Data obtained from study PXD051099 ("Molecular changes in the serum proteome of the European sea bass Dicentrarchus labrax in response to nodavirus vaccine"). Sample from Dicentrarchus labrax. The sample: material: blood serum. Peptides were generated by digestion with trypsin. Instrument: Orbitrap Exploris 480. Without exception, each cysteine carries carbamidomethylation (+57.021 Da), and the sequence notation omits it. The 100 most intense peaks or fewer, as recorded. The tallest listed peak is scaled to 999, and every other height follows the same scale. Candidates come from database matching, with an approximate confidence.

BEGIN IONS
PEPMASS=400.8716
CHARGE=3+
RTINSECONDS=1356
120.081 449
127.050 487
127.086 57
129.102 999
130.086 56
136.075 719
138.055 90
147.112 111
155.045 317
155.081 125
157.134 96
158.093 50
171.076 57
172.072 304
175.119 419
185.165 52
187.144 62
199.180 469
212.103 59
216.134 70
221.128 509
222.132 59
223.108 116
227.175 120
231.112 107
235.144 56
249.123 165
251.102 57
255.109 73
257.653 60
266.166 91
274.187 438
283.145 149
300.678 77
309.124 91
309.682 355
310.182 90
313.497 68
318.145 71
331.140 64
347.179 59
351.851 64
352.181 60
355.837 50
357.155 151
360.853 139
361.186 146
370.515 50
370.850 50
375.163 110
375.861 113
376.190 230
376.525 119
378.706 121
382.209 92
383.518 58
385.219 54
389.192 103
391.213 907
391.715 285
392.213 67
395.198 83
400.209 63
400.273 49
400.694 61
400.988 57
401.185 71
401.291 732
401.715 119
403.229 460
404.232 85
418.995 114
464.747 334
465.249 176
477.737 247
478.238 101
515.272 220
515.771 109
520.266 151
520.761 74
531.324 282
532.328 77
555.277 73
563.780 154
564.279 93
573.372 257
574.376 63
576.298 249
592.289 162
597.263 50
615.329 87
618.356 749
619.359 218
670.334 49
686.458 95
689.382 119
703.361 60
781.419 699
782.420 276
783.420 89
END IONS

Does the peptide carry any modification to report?
No, nothing to report.

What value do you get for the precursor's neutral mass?
A neutral mass of 1199.593 Da follows from (m/z − 1.00728) × 3.

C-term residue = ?
That is arginine (R).

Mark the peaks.
y1 +R = 175.119, y2 +V = 274.187, y3 +E = 403.229, y4 +K = 531.324, y4 2+ = 266.166, y5 +S = 618.356, y5 2+ = 309.682, y6 +Y = 781.419, y6 2+ = 391.213, y7 2+ +F = 464.747, y8 2+ +T = 515.272, b2 +GN = 172.072, y1-NH3 = 158.093, y3-H2O = 385.219, y4-NH3 2+ = 257.653, y5-H2O 2+ = 300.678, y6-H2O 2+ = 382.209, y9-NH3 2+ = 563.780, b2-NH3 = 155.045, b3-H2O = 255.109, precursor-NH3 3+ = 395.198, internal-SK = 216.134, internal-TF-CO = 221.128, internal-YS-CO = 223.108, internal-TF-H2O = 231.112, internal-TF = 249.123, internal-YS = 251.102, Imm-F = 120.081, Imm-Y = 136.075, internal-TF-CO 13C = 222.132, y5 2+ 13C = 310.182, y6 2+ 13C = 391.715, y6 2+ 13C2 = 392.213, y3 13C = 404.232, y7 2+ 13C = 465.249, y8 2+ 13C = 515.771, y4 13C = 532.328, y9-NH3 2+ 13C = 564.279, y5 13C = 619.359, y6 13C = 782.420, y6 13C2 = 783.420

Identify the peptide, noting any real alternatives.
* GNTFYSKEVR: 99%

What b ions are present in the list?
b2.

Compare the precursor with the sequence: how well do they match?
Theory gives m/z 400.8718; the error is then -0.4 ppm.